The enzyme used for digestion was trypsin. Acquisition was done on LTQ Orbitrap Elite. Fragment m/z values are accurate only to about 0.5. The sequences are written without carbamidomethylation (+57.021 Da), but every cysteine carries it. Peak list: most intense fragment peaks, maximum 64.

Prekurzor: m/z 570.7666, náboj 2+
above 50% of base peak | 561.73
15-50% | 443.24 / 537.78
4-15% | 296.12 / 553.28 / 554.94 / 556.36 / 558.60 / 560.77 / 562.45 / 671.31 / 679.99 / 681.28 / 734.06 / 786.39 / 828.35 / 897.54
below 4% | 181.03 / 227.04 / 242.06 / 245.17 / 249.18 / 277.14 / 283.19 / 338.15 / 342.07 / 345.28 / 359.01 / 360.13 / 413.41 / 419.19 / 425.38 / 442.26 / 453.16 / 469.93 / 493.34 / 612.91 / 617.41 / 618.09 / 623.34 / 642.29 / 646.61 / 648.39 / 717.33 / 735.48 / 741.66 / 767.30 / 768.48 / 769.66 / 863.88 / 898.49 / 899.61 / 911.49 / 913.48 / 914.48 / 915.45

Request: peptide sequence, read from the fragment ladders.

The precursor has m/z 570.7666 and charge 2+, which gives a neutral mass of 1139.519 Da.

From the C-terminus, the y series, with water plus one proton (19.018) as its origin:
y ion 181.03: +162.01 = an unresolved gap
y ion 296.12: +115.09 = D
y ion 443.24: +147.12 = F
y ion 556.36: +113.12 = L/I
y ion 671.31: +114.95 = D
y ion 786.39: +115.08 = D
Beyond the last y ion, up to the whole peptide (MH+): 354.14 = an unresolved gap

That gives (354.14 Da)DDLFD(162.01 Da); these steps do not settle the rest. Any L could be I.

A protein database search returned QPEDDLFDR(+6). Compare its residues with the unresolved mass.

QPE weighs 354.154, for the gap of 354.14.
R(+6) weighs 162.121, for the gap of 162.01.
Its calculated mass is 1139.519 Da, and the precursor gives 1139.519.

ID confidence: confident
Fragment assignments:
181.03,y1
296.12,y2
443.24,y3
556.36,y4
671.31,y5
786.39,y6
338.15,b3-NH3
453.16,b4-NH3
681.28,b6-NH3
828.35,b7-NH3
442.26,a4
561.73,prec-H2O++